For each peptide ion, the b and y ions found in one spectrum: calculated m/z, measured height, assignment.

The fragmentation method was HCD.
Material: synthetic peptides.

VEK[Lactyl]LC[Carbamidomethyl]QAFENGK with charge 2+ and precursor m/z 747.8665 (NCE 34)
• 147.113 — 16 "y1";
• 204.134 — 26 "y2";
• 229.118 — 32 "b2";
• 318.177 — 45 "y3";
• 429.234 — 100 "b3";
• 447.220 — 35 "y4";
• 542.318 — 8 "b4";
• 594.288 — 45 "y5";
• 665.325 — 48 "y6";
• 793.384 — 26 "y7"

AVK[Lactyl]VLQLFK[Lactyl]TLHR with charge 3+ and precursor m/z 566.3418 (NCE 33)
• 156.593 — 1 "y2++";
• 171.113 — 19 "b2";
• 175.119 — 37 "y1";
• 263.658 — 2 "y4++";
• 312.178 — 30 "y2";
• 363.716 — 6 "y5++";
• 371.229 — 53 "b3";
• 425.262 — 19 "y3";
• 437.251 — 11 "y6++";
• 470.297 — 21 "b4";
• 493.793 — 10 "y7++";
• 526.310 — 64 "y4";
• 557.822 — 11 "y8++";
• 583.381 — 11 "b5";
• 614.364 — 30 "y9++";
• 663.898 — 21 "y10++";
• 711.440 — 6 "b6";
• 726.426 — 76 "y5";
• 763.956 — 25 "y11++";
• 824.524 — 6 "b7";
• 873.494 — 100 "y6";
• 986.578 — 86 "y7";
• 1114.637 — 41 "y8";
• 1227.721 — 39 "y9";
• 1326.789 — 6 "y10"

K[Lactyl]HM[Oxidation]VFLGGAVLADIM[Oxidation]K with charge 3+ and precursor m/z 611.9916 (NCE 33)
• 147.113 — 30 "y1";
• 294.148 — 45 "y2";
• 338.182 — 19 "b2";
• 366.181 — 6 "b5++";
• 407.232 — 24 "y3";
• 422.723 — 6 "b6++";
• 451.234 — 6 "b7++";
• 479.744 — 39 "b8++";
• 485.218 — 20 "b3";
• 495.768 — 5 "y10++";
• 515.263 — 24 "b9++";
• 522.259 — 30 "y4";
• 584.286 — 46 "b4";
• 593.296 — 91 "y5";
• 706.380 — 100 "y6";
• 731.354 — 48 "b5";
• 748.896 — 5 "y14++";
• 805.449 — 27 "y7";
• 817.426 — 4 "y15++";
• 844.431 — 19 "b15++";
• 844.439 — 19 "b6";
• 876.486 — 28 "y8";
• 901.460 — 9 "b7";
• 933.507 — 7 "y9";
• 958.482 — 37 "b8";
• 990.529 — 24 "y10";
• 1029.519 — 74 "b9";
• 1128.587 — 20 "b10"

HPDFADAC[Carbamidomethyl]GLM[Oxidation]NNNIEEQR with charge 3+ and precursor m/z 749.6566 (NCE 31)
• 175.119 — 95 "y1";
• 235.119 — 44 "b2";
• 303.178 — 34 "y2";
• 394.698 — 5 "y6++";
• 432.220 — 39 "y3";
• 486.187 — 4 "b9++";
• 497.214 — 1 "b4";
• 561.263 — 100 "y4";
• 568.251 — 13 "b5";
• 667.312 — 19 "y11++";
• 674.347 — 54 "y5";
• 683.278 — 42 "b6";
• 754.315 — 40 "b7";
• 788.390 — 32 "y6";
• 840.359 — 3 "y14++";
• 902.433 — 18 "y7";
• 971.368 — 11 "b9";
• 1016.476 — 63 "y8";
• 1084.452 — 2 "b10";
• 1163.511 — 20 "y9";
• 1231.487 — 9 "b11";
• 1333.616 — 3 "y11";
• 1459.573 — 2 "b13"

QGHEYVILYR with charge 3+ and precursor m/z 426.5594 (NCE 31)
• 175.119 — 85 "y1";
• 226.598 — 3 "b4++";
• 282.679 — 5 "y4++";
• 308.130 — 16 "b5++";
• 323.146 — 6 "b3";
• 338.182 — 41 "y2";
• 357.664 — 2 "b6++";
• 451.266 — 100 "y3";
• 478.266 — 6 "y7++";
• 564.350 — 97 "y4";
• 615.252 — 26 "b5";
• 714.321 — 22 "b6";
• 826.482 — 4 "y6";
• 955.525 — 4 "y7";
• 1092.584 — 1 "y8"